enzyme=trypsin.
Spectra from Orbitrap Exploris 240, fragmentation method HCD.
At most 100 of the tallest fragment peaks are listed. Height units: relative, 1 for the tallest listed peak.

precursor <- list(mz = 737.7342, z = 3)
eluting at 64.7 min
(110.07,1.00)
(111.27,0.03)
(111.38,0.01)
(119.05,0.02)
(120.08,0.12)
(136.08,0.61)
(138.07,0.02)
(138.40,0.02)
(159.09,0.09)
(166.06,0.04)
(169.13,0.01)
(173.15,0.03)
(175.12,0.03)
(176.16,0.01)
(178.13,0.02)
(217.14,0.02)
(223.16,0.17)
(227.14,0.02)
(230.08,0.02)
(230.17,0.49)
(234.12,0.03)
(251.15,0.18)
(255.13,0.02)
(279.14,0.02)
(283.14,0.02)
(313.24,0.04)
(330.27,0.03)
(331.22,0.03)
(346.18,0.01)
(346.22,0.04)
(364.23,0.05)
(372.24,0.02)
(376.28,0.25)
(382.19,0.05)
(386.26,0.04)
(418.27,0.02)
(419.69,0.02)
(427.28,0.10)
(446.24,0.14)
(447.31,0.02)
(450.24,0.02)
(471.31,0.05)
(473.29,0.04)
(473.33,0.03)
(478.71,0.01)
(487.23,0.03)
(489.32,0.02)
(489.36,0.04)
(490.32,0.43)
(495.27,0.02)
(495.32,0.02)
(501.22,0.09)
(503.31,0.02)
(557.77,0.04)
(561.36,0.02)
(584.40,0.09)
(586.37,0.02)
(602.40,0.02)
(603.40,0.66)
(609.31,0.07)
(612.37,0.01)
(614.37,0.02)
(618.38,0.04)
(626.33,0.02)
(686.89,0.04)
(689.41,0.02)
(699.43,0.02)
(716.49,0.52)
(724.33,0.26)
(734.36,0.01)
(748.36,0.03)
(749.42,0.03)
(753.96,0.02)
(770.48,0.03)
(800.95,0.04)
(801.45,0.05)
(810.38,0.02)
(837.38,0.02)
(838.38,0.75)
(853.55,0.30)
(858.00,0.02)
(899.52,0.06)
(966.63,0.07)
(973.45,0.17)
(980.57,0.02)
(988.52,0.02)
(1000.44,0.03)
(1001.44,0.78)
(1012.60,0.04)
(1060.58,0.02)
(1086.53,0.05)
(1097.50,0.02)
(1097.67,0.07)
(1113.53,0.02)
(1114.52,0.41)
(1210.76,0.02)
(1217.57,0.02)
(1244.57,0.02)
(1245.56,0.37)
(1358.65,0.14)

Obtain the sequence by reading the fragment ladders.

In neutral form, the 3+ precursor at m/z 737.7342 has a mass of 2210.181 Da.

y series, C-terminal end first, starting from the mass of water plus a proton (19.018):
y1 376.28: +357.26 = K(+229.16)
y2 490.32: +114.04 = N
y3 603.40: +113.08 = L/I
y4 716.49: +113.09 = L/I
y5 853.55: +137.06 = H
y6 966.63: +113.08 = L/I
y7 1097.67: +131.04 = M
y8 1210.76: +113.09 = L/I
From the final y ion to the whole peptide (MH+): 1000.43 = a stretch that the mass alone does not identify

b series (read from the N-terminus; start 1.007, a proton):
b1 331.22: +330.21 = T with the terminal +229.16
b2 446.24: +115.02 = D
b3 609.31: +163.07 = Y
b4 724.33: +115.02 = D
b5 838.38: +114.05 = N
b6 1001.44: +163.06 = Y
b7 1114.52: +113.08 = L/I
b8 1245.56: +131.04 = M
b9 1358.65: +113.09 = L/I

With a calculated mass of 2210.181 Da, [+229.1629]-TDYDNYIMIHLINK[+229.1629] is the matched peptide. Note that the steps do not separate L from I.

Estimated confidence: 99%
Annotated peaks:
imm. H: 110.07
imm. Y: 136.08
internal IH-CO: 223.16
internal DN: 230.08
tag ion: 230.17
internal IH: 251.15
b1: 331.22
internal IHL: 364.23
y1: 376.28
internal MIH: 382.19
y5^2: 427.28
b2: 446.24
y2-NH3: 473.29
y2: 490.32
internal IMIH: 495.27
y3-NH3: 586.37
y3: 603.40
b3: 609.31
y4: 716.49
b4: 724.33
b10^2: 748.36
a5: 810.38
b5: 838.38
y5: 853.55
y6: 966.63
a6: 973.45
b6: 1001.44
a7: 1086.53
b7-NH3: 1097.50
y7: 1097.67
b7: 1114.52
y8: 1210.76
a8: 1217.57
b8: 1245.56
b9: 1358.65